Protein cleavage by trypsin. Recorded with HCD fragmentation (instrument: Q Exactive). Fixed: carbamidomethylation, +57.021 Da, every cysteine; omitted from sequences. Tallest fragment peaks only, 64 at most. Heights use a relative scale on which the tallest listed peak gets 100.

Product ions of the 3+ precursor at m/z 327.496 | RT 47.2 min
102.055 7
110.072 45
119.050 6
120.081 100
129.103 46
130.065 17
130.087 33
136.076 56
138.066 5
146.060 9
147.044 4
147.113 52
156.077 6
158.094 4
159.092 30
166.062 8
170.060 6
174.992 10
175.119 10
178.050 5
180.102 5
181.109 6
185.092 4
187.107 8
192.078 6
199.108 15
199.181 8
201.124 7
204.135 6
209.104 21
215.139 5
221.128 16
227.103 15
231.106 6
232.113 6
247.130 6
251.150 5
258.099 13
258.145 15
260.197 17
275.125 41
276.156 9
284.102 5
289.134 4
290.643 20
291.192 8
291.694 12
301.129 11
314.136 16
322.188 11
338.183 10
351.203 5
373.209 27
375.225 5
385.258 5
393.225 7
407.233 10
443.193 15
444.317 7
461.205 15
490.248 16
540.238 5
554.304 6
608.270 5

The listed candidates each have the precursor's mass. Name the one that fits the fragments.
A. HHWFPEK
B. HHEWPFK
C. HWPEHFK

A: HHWFPEK. Compare the matched b and y ions: 9 for A, 3 for B and 1 for C.

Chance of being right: 90%
Fragment ions: y1 (147.113) | y2 (276.156) | y3 (373.209) | y3++ (187.107) | b2 (275.125) | b2++ (138.066) | b3 (461.205) | b3++ (231.106) | b4 (608.270) | y1-H2O (129.103) | y1-NH3 (130.087) | y2-H2O (258.145) | b3-H2O (443.193) | a2 (247.130) | int PE-CO (199.108) | int PE (227.103) | imm. E (102.055) | imm. H (110.072) | imm. F (120.081) | imm. W (159.092)